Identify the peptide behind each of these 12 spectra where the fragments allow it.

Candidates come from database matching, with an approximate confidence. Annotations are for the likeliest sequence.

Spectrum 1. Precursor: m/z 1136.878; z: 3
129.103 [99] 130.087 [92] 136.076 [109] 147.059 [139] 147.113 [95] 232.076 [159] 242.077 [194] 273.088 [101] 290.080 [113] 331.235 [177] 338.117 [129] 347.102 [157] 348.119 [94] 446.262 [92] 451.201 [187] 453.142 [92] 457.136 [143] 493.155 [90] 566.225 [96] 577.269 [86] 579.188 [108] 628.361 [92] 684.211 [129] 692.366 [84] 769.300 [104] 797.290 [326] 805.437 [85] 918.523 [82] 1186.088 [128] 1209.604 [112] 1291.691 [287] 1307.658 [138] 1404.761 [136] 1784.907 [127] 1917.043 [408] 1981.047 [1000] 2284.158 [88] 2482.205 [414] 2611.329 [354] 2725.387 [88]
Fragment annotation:
y1 +K 147.113
y3 +AL 331.235
y4 +D 446.262
y6 +M[+15.9949]V 692.366
y7 +I 805.437
y8 +L 918.523
y11 +MEL 1291.691
y12 +I 1404.761
y15 +NEH 1784.907
y17 +PV 1981.047
y20 +TSD 2284.158
y21++ +S 1186.088
y24 +IIQ 2725.387
b2 +GC[+71.0371] 232.076
b3 +D 347.102
b5 +C[+71.0371]Y 684.211
b6 +I 797.290
y1-H2O 129.103
y1-NH3 130.087
y6-CH4SO 628.361
y17-CH4SO 1917.043
y22-NH3 2482.205
a6 769.300
internal C[+71.0371]D 290.080
internal C[+71.0371]Y 338.117
internal C[+71.0371]YI 451.201
internal DC[+71.0371]Y 453.142
internal DC[+71.0371]YI 566.225
internal PVNEH 577.269
imm(Y) 136.076
Rank 1: GC[+71.0371]DC[+71.0371]YIIQSTSDPVNEHIMELLIM[+15.9949]VDALK (90%)
Protein's organism: Bacillus subtilis
Observed mass: 3407.612 Da

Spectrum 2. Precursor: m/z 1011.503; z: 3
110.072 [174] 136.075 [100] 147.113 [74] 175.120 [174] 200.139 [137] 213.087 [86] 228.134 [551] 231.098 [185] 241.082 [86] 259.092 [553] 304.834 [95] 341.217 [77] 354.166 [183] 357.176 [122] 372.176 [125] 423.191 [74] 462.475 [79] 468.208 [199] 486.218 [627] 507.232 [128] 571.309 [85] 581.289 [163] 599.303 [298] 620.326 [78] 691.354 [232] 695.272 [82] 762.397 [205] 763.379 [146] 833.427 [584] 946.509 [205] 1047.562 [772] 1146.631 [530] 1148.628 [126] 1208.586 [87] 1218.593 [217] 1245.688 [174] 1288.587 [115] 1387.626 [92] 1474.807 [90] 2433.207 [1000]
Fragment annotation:
y1 +R 175.120
y4 +SAC[+71.0371] 507.232
y5 +I 620.326
y6 +A 691.354
y7 +A 762.397
y8 +A 833.427
y9 +L 946.509
y10 +T 1047.562
y11 +V 1146.631
y12 +V 1245.688
y15 +GTA 1474.807
b2 +EE 259.092
b3 +L 372.176
b4 +N 486.218
b5 +I 599.303
y23-H2O++ 1208.586
b2-H2O 241.082
b3-H2O 354.166
b4-H2O 468.208
b5-H2O 581.289
a2 231.098
a5 571.309
internal LN-CO 200.139
internal LN 228.134
internal LNI 341.217
internal ELN 357.176
imm(H) 110.072
Rank 1: EELNIPVMHDDQHGTAVVTLAAAISAC[+71.0371]R (90%)
Protein's organism: Bacillus subtilis
Observed mass: 3031.487 Da

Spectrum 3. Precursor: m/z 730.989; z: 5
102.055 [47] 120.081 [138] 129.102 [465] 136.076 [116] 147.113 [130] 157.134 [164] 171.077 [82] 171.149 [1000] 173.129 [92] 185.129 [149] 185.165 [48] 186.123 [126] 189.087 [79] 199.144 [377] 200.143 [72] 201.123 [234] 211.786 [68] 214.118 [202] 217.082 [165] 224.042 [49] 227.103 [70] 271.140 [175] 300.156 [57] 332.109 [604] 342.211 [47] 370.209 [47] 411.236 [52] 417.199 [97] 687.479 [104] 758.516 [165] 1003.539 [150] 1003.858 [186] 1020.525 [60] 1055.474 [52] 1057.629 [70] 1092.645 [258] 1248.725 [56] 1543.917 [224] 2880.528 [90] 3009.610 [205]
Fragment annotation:
y1 +K 147.113
y6 687.479
y7 +A 758.516
y14 1543.917
y25 2880.528
y27+++ +GA 1003.539
b2 +VV 199.144
y1-H2O 129.102
a2 171.149
internal IDA 300.156
internal TDD 332.109
internal PNAK 411.236
imm(E) 102.055
imm(F) 120.081
imm(Y) 136.076
Rank 1: VVTDDIGASYYRPEMPNAKPEFIDALATVVLKK (60%)
Observed mass: 3649.909 Da

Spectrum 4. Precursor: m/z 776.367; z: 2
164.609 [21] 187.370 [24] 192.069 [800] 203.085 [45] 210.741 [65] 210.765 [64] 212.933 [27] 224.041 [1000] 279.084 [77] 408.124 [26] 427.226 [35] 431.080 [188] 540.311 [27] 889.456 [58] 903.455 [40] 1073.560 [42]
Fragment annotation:
y8 903.455
y10 +AV 1073.560
b2 +M[+15.9949]M 279.084
b3 +E 408.124
Rank 1: M[+15.9949]MEAAVDQPAAFVR (55%); or MM[+15.9949]EAAVDQPAAFVR (35%)
Protein's organism: Bacillus subtilis
Observed mass: 1550.719 Da

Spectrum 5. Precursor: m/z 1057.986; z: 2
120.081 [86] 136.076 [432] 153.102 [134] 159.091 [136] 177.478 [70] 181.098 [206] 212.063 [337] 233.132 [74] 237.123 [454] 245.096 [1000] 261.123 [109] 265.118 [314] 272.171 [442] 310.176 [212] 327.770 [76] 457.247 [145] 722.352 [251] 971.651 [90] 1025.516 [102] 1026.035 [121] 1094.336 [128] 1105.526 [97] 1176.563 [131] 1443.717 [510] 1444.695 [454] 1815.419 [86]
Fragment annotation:
y2 +YK 310.176
y3 +F 457.247
y8 1105.526
y9 +A 1176.563
y12 +PGL 1443.717
y12++ 722.352
b2 +TY 265.118
a2 237.123
internal YP-CO 233.132
internal PM[+15.9949] 245.096
internal YP 261.123
imm(F) 120.081
imm(Y) 136.076
imm(W) 159.091
Rank 1: TYYPM[+15.9949]PGLASNNWFFYK (90%)
Mods: oxidation on M5
Chemical formula: C103H135N21O26S
Share of listed intensity explained: 64%
Bonds covered: 6 of 16
Protein's organism: Bacillus subtilis
Observed mass: 2113.957 Da

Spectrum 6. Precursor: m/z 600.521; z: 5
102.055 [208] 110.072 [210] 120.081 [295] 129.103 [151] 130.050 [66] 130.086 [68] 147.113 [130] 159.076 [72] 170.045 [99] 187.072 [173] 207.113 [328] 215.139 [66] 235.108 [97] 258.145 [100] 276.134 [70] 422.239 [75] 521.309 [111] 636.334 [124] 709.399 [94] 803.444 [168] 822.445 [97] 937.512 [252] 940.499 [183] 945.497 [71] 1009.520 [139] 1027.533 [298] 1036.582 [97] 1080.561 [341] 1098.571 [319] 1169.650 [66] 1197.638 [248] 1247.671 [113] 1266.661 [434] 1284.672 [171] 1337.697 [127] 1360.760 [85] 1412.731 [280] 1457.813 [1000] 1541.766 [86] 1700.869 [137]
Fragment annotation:
y1 +K 147.113
y3 +FQ 422.239
y4 +V 521.309
y5 +D 636.334
y10 1247.671
y11 +L 1360.760
y12 +P 1457.813
y14++ +GE 822.445
b7 803.444
b8 +H 940.499
b9 +S 1027.533
b10 +A 1098.571
b11 +V 1197.638
b12 +S 1284.672
b14 +AG 1412.731
b15 +E 1541.766
y1-H2O 129.103
y1-NH3 130.086
y2-NH3 258.145
b9-H2O 1009.520
b10-H2O 1080.561
b12-H2O 1266.661
b13-H2O 1337.697
a11 1169.650
internal SA 159.076
internal GE 187.072
internal FQ 276.134
internal PLNREV 709.399
imm(E) 102.055
imm(H) 110.072
imm(F) 120.081
Rank 1: RFDLSALHSAVSAGEPLNREVIDVFQK (99%)
Mods: none
Chemical formula: C133H212N38O41
Share of listed intensity explained: 83%
Bonds covered: 15 of 26
Protein's organism: Bacillus subtilis
Observed mass: 2997.569 Da

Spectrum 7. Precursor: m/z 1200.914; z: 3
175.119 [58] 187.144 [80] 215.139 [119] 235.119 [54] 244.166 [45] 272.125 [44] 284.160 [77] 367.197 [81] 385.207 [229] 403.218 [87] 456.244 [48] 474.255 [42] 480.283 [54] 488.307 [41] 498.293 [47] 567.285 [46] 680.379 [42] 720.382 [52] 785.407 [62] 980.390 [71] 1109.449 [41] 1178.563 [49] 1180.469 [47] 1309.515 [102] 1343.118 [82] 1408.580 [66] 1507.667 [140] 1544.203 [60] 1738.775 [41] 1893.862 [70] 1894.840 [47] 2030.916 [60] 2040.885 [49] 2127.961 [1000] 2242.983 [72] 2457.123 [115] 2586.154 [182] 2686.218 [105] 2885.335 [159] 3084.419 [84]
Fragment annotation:
y1 +R 175.119
y7 980.390
y8 +E 1109.449
y9 +A 1180.469
y10 +E 1309.515
y11 +V 1408.580
y12 +V 1507.667
y16 1893.862
y17 +H 2030.916
y18 +P 2127.961
y19 +D 2242.983
y21 +TL 2457.123
y22 +E 2586.154
y23++ +V 1343.118
y25 +SI 2885.335
b2 +IT 215.139
b4 +ST 403.218
b3-H2O 284.160
b4-H2O 385.207
b5-H2O 498.293
b8-H2O 785.407
a2 187.144
internal PH 235.119
Rank 1: ITSTIAESIVETLDPHGVMVVVEAEHMC[+71.0371]MTMR (90%)
Protein's organism: Bacillus subtilis
Observed mass: 3599.720 Da

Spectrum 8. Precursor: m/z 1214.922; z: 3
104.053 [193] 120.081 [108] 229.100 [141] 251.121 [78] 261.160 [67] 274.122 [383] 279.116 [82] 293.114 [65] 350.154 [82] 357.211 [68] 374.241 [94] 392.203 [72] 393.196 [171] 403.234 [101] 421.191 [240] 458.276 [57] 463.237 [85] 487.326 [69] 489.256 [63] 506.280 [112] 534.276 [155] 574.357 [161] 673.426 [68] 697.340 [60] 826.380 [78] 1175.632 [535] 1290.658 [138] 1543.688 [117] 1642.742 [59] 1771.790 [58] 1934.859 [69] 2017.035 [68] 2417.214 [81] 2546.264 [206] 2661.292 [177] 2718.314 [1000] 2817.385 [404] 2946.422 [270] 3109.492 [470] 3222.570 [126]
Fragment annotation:
y3 +QVK 374.241
y4 +L 487.326
y5 +S 574.357
y6 +V 673.426
y10 1175.632
y11 +D 1290.658
y18 2017.035
y22 2417.214
y23 +E 2546.264
y24 +D 2661.292
y25 +G 2718.314
y26 +V 2817.385
y27 +E 2946.422
y28 +Y 3109.492
y29 +L 3222.570
b3 +AAM 274.122
b4 +F 421.191
b5 +L 534.276
b6 +Y 697.340
b7 +E 826.380
y3-NH3 357.211
a4 393.196
a5 506.280
internal MF-CO 251.121
internal FL 261.160
internal MF 279.116
internal YE 293.114
internal AMF 350.154
internal MFL 392.203
internal AMFL 463.237
imm(M) 104.053
imm(F) 120.081
Rank 1: AAMFLYEVGDESAIEALRAAEDDPEFEVSLQVK (99%)
Mods: none
Chemical formula: C161H248N38O56S
Share of listed intensity explained: 90%
Bonds covered: 16 of 32
Protein's organism: Bacillus subtilis
Observed mass: 3641.744 Da

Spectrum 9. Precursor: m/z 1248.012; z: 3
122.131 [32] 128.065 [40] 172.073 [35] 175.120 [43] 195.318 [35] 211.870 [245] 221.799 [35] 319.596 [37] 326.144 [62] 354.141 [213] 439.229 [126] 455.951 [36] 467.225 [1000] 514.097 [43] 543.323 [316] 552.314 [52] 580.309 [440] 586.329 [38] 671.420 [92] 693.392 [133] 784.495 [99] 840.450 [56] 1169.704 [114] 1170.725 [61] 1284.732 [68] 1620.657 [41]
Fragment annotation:
y1 +R 175.120
y5 543.323
y6 +K 671.420
y7 +L 784.495
y11 1169.704
y12 +D 1284.732
b4 354.141
b5 +I 467.225
b6 +I 580.309
b7 +L 693.392
b8 +F 840.450
a4 326.144
a5 439.229
a6 552.314
internal GN 172.073
Rank 1: [-17.0265]-QAGNIILFIDELHTLIGAGGAEGAIDASNILKPSLAR (90%)
Mods: cyclisation to pyroglutamate on the N-terminus
Chemical formula: C167H273N45O52
Share of listed intensity explained: 82%
Bonds covered: 11 of 36
Protein's organism: Bacillus subtilis
Observed mass: 3741.014 Da

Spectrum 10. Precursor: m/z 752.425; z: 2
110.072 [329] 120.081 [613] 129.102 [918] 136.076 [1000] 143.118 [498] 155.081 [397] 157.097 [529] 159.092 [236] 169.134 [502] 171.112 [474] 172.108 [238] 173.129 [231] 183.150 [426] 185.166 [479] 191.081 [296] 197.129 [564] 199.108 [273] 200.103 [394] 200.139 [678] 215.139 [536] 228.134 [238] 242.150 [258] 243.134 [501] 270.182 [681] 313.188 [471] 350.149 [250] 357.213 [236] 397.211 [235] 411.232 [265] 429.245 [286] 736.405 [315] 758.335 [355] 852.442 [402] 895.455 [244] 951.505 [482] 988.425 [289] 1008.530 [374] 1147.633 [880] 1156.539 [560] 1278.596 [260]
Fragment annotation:
y3 +SYK 397.211
y7 852.442
y8 +V 951.505
y10 +PV 1147.633
b2 +GV 157.097
b3 +L 270.182
b4 +S 357.213
a2 129.102
imm(Y) 136.076
Rank 1: GVLSPVVDINISYK (90%)
Mods: none
Chemical formula: C69H114N16O21
Share of listed intensity explained: 31%
Bonds covered: 6 of 13
Protein's organism: Bacillus subtilis
Observed mass: 1502.835 Da

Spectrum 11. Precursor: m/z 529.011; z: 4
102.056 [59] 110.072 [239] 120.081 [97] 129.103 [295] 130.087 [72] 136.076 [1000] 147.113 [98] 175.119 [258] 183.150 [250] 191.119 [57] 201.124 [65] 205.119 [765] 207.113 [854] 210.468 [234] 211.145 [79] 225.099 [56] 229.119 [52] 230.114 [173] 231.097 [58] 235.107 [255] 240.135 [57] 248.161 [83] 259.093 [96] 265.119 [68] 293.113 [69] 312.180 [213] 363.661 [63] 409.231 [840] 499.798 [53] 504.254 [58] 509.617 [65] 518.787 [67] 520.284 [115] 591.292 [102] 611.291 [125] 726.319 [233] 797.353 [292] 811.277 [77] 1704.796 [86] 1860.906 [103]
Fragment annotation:
y1 +R 175.119
y2 +H 312.180
y3 +P 409.231
y3++ 205.119
y5 +SD 611.291
y6 +D 726.319
y6++ 363.661
y7 +A 797.353
y9++ +PI 504.254
b2 +AY 235.107
b15 1704.796
y16-H2O 1860.906
a2 207.113
internal PI-CO 183.150
internal EV-CO 201.124
internal PI 211.145
internal EV 229.119
internal EE-CO 231.097
internal EE 259.093
internal YE-CO 265.119
internal YE 293.113
imm(E) 102.056
imm(H) 110.072
imm(Y) 136.076
Rank 1: AYEEVEKKEPIADSDPHR (90%)
Mods: none
Chemical formula: C91H141N25O33
Share of listed intensity explained: 78%
Bonds covered: 8 of 17
Protein's organism: Bacillus subtilis
Observed mass: 2112.015 Da

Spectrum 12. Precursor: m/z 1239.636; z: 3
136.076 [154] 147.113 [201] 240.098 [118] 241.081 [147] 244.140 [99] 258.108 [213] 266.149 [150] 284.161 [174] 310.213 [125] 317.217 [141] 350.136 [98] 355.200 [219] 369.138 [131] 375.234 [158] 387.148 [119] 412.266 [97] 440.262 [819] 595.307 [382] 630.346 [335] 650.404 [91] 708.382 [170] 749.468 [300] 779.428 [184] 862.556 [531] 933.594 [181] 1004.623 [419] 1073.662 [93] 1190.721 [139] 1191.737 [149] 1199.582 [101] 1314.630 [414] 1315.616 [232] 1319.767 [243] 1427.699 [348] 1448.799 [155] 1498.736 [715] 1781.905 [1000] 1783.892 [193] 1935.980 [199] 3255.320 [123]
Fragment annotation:
y1 +K 147.113
y3 +AV 317.217
y5 +YD 595.307
y6 +I 708.382
y7 +A 779.428
y10 +YEQ 1199.582
y11 +D 1314.630
y12 +I 1427.699
y13 +A 1498.736
y16 +PSV 1781.905
b2 +RS 244.140
b4 +PV 440.262
b6 +PI 650.404
b7 +V 749.468
b7++ 375.234
b8 +L 862.556
b9 +A 933.594
b10 +A 1004.623
b12 +SV 1190.721
b13 +E 1319.767
b14 +E 1448.799
b18 1935.980
b11-H2O 1073.662
a4 412.266
internal EQ-H2O 240.098
internal EQ 258.108
internal SPV-H2O 266.149
internal SPV 284.161
internal VPI 310.213
internal YDA 350.136
internal EEQ-H2O 369.138
internal EEQ 387.148
imm(Y) 136.076
Rank 1: RSPVPIVLAASVEEQEETPSVAIDYEQAIYDAVK (99%)
Mods: none
Chemical formula: C165H262N40O57
Share of listed intensity explained: 86%
Bonds covered: 20 of 33
Protein's organism: Bacillus subtilis
Observed mass: 3715.886 Da

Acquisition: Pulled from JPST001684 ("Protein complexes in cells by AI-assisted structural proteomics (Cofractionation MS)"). The sample under study is from Bacillus subtilis subsp. subtilis str. 168. B. subtilis 168 cells crosslinked in cell with DSSO or untreated, lysed, native size-exclusion co-fractionation, trypsin digestion, C18 cleanup; label-free LC-MS/MS on Q Exactive HF with Ultimate 3000, 90 min gradient; MaxQuant peak lists. The proteins underwent trypsin digestion.